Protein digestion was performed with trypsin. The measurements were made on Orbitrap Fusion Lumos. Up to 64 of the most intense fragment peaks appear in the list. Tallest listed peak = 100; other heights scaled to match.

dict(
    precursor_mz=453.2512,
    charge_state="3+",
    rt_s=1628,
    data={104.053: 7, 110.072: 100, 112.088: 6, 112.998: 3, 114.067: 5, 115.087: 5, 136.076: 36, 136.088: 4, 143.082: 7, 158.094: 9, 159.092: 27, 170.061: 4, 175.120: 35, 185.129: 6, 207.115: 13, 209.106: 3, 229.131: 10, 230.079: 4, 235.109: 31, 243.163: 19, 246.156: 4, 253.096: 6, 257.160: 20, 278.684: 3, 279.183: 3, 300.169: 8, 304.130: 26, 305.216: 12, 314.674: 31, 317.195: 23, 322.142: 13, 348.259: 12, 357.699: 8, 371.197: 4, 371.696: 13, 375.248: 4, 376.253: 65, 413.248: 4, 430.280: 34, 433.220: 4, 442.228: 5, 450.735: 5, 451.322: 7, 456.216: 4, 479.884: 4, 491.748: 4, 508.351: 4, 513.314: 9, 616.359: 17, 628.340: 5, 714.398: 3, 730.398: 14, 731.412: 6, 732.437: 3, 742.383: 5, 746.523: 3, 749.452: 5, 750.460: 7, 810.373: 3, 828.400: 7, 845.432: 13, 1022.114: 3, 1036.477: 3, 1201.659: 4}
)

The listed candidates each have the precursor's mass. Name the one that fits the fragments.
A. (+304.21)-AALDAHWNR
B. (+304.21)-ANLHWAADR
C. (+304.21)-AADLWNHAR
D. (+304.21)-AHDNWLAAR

(+304.21)-AHDNWLAAR, listed as D.

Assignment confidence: 0.99
Peak identities:
ion	m/z
y1 +R	175.120
y2 +A	246.156
y3 +A	317.195
y4 +L	430.280
y5 +W	616.359
y6 +N	730.398
y7 +D	845.432
y8 2+ +H	491.748
b1 +(+304.21)-A	376.253
b2 +H	513.314
b2 2+	257.160
b3 +D	628.340
b3 2+	314.674
b4 +N	742.383
b4 2+	371.696
y1-NH3	158.094
y2-NH3	229.131
y3-NH3	300.169
y4-NH3	413.248
y7-NH3	828.400
a1	348.259
internal AA-CO	115.087
internal AA	143.082
internal LA	185.129
internal DN	230.079
internal HD	253.096
imm(H)	110.072
imm(R-NH3)	112.088
imm(W)	159.092
intact tag	305.216